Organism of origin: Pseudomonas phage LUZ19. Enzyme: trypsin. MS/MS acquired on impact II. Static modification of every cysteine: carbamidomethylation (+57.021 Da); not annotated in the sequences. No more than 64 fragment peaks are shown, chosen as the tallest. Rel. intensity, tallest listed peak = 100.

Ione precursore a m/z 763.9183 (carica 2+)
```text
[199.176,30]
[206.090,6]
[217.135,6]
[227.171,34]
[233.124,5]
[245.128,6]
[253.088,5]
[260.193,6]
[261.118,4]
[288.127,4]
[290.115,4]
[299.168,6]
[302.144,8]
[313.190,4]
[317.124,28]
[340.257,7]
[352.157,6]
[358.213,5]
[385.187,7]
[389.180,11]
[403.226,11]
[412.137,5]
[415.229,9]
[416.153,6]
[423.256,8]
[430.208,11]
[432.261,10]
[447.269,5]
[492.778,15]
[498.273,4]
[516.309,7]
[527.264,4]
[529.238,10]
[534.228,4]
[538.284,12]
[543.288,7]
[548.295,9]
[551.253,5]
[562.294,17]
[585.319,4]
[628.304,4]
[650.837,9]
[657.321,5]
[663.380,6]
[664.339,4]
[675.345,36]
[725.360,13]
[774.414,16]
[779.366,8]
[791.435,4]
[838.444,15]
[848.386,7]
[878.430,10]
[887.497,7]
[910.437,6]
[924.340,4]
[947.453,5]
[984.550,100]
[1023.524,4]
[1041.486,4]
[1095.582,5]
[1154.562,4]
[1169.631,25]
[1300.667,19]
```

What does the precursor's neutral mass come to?
1525.822 Da, i.e. (m/z − 1.00728) × 2.

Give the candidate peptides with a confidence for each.
LLMGQPLVHDYLK
Conf.: very strong
Alternative assignments: -

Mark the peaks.
227.171 → b2
260.193 → y2
317.124 → int. MGQ
358.213 → b3
416.153 → int. HDY
423.256 → y3
430.208 → int. LMGQ
447.269 → int. PLVH
492.778 → y8^2
529.238 → int. HDYL
538.284 → y4
543.288 → b5
548.295 → y9-NH3^2
562.294 → int. PLVHD
585.319 → y10^2
650.837 → y11^2
675.345 → y5
725.360 → int. PLVHDY
774.414 → y6
887.497 → y7
984.550 → y8
1095.582 → y9-NH3
1169.631 → y10
1300.667 → y11

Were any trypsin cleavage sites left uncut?
No.

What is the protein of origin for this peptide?
Tail tubular protein B (gp34, A9J7C0), residues 97 to 109.